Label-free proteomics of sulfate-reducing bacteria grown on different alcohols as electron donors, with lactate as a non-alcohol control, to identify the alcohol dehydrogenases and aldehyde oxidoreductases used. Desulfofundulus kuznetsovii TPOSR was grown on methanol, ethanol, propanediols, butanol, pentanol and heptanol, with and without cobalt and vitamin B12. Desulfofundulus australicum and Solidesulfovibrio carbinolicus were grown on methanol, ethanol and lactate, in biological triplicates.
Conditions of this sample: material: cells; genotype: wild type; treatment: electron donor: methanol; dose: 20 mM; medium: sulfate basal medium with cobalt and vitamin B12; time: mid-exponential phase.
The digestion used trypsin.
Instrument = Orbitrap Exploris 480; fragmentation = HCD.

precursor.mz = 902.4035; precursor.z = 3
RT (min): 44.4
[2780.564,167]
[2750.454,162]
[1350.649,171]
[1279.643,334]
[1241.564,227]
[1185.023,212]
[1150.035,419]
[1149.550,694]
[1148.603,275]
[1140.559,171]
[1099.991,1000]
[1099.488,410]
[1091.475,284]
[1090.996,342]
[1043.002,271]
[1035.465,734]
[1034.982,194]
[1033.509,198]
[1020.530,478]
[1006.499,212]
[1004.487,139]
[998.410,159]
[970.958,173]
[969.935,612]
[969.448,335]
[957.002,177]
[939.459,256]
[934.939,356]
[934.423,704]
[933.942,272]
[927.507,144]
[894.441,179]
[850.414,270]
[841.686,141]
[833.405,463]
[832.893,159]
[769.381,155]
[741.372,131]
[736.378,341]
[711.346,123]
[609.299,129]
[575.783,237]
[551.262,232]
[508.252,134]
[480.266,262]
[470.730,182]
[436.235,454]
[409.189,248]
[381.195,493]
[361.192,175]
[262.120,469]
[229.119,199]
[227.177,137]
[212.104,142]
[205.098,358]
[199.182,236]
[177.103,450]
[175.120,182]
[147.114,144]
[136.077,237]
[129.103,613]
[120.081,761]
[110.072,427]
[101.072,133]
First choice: GFGFVEMASDGADAAMQGLNGKDFGGR, 0.90
Chemical formula: C115H173N33O39S2; Mass error: -4.5 ppm; Share of listed intensity explained: 48%; Bonds covered: 18 of 26; Order not fixed by the main ion series: G1-F2, S9-D10, G11-D13, G18-L19, G21-K22, F24-G26
Peak identities:
101.072 imm. Q
120.081 imm. F
175.120 y1
177.103 a2
205.098 b2
262.120 b3
381.195 a4
409.189 b4
436.235 y4
480.266 a5
508.252 b5
551.262 y5
711.346 y14^2
736.378 y7
832.893 y17^2
833.405 y8-NH3
850.414 y8
933.942 y19^2
969.448 y20^2
1020.530 y10
1034.982 y21^2
1090.996 y22-NH3^2
1099.488 y22^2
1099.991 y22^2 iso1
1148.603 y11
1279.643 y12
1350.649 y13